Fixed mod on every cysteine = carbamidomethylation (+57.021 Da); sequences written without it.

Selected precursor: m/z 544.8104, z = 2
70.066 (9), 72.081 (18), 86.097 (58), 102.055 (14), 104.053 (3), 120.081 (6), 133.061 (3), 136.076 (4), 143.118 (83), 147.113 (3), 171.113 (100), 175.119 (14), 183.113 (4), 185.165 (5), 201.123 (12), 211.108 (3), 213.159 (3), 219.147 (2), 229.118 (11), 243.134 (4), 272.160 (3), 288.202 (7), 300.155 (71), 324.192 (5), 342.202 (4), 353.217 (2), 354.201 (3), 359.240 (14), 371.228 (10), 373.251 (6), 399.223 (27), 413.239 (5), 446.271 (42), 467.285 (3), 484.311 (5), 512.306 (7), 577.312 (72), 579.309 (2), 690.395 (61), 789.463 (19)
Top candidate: GLEVLMSALR [99%]
PTMs: none
Molecular formula: C47H85N13O14S
Calculated monoisotopic mass: 1087.6060 Da
Intensity explained: 93%
Source protein: Leukotriene A-4 hydrolase/aminopeptidase (CNAG_02076, J9VNA2)
Position in protein: 176-185
Protein's organism: Cryptococcus neoformans
Neutral mass: 1087.606 Da
Stretches of unproven order: G1-L2
Assignments:
70.066 9 unassigned
72.081 18 V immonium
86.097 58 L/I immonium
102.055 14 E immonium
104.053 3 M immonium
120.081 6 unassigned
133.061 3 unassigned
136.076 4 unassigned
143.118 83 a2
147.113 3 unassigned
171.113 100 b2
175.119 14 y1
183.113 4 unassigned
185.165 5 int. VL-CO
201.123 12 int. EV-CO
211.108 3 int. EV-H2O
213.159 3 int. VL
219.147 2 unassigned
229.118 11 int. EV
243.134 4 int. LE
272.160 3 a3
288.202 7 y2
300.155 71 b3
324.192 5 int. LEV-H2O
342.202 4 int. LEV
353.217 2 unassigned
354.201 3 unassigned
359.240 14 y3
371.228 10 a4
373.251 6 unassigned
399.223 27 b4
413.239 5 unassigned
446.271 42 y4
467.285 3 unassigned
484.311 5 a5
512.306 7 b5
577.312 72 y5
579.309 2 unassigned
690.395 61 y6
789.463 19 y7

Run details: The sample was prepared from Cryptococcus neoformans VNI. Recorded for this sample: strain: clinical isolate 2807 (VNI); material: cytoplasmic protein extract of yeast cells; medium: minimal medium. The proteins had been digested by trypsin. Data acquired on Q Exactive HF.